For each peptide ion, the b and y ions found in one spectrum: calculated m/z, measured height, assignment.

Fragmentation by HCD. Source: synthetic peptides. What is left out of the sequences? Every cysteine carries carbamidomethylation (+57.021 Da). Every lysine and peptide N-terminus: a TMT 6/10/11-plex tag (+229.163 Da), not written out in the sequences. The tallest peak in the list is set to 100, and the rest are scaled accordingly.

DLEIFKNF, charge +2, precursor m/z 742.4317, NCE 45
1139.666|3[y7] 897.540|5[y5] 847.476|11[b5]
784.456|9[y4] 700.408|30[b4] 637.387|17[y3]
587.324|100[b3] 458.281|25[b2] 345.197|80[b1]

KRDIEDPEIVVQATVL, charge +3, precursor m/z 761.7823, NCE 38
1215.710|5[b6] 976.565|1[b13++] 941.046|4[b12++]
877.017|10[b11++] 858.556|1[b3] 827.482|38[b10++]
777.948|50[b9++] 721.406|62[b8++] 656.885|1[b7++]
608.359|100[b6++] 550.845|5[b5++] 429.782|7[b3++]
231.170|5[y2]

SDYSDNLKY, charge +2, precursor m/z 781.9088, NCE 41
1246.615|2[y8] 1131.588|5[y7] 1024.479|13[b7]
968.525|7[y6] 911.394|44[b6] 881.493|4[y5]
797.352|73[b5] 766.466|19[y4] 691.372|3[b8++]
682.325|13[b4] 652.423|11[y3] 595.292|18[b3]
539.339|32[y2] 432.229|100[b2] 317.202|18[b1]
182.081|1[y1]

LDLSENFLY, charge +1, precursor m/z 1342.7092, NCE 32
1161.635|55[b8] 1048.551|90[b7] 901.483|100[b6]
787.440|53[b5] 658.397|36[b4] 571.365|34[b3]
458.281|77[b2] 343.254|17[b1]

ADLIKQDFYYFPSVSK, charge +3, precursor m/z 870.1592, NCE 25
1715.941|3[b10] 1609.810|2[y11] 1481.751|1[y10]
1366.724|24[y9] 1219.656|5[y8] 1154.635|4[y15++]
1117.101|2[b15++] 1097.122|12[y14++] 1073.585|5[b14++]
1056.593|11[y7] 1040.580|3[y13++] 1024.051|3[b13++]
984.038|7[y12++] 980.535|3[b12++] 932.008|100[b11++]
893.529|19[y6] 858.474|49[b10++] 776.942|27[b9++]
746.461|68[y5] 695.411|14[b8++] 649.408|5[y4]
642.402|3[b4] 621.877|71[b7++] 564.363|4[b6++]
562.376|3[y3] 529.318|1[b3] 500.334|3[b5++]
463.308|7[y2] 447.268|7[y6++] 416.234|10[b2]
376.276|3[y1] 373.734|9[y5++] 301.207|2[b1]

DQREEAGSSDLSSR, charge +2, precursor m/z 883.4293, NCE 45
1304.592|21[b10] 1189.565|3[b9] 1137.502|15[y11]
1008.459|15[y10] 887.442|3[b5] 879.417|24[y9]
808.380|14[y8] 758.399|3[b4] 751.358|6[y7]
711.334|20[y13++] 709.341|3[b11++] 664.326|4[y6]
652.799|57[b10++] 647.305|3[y12++] 629.357|6[b3]
595.286|5[b9++] 577.294|6[y5] 473.256|15[b2]
462.267|100[y4] 349.183|12[y3] 345.197|53[b1]
262.151|13[y2] 175.119|64[y1]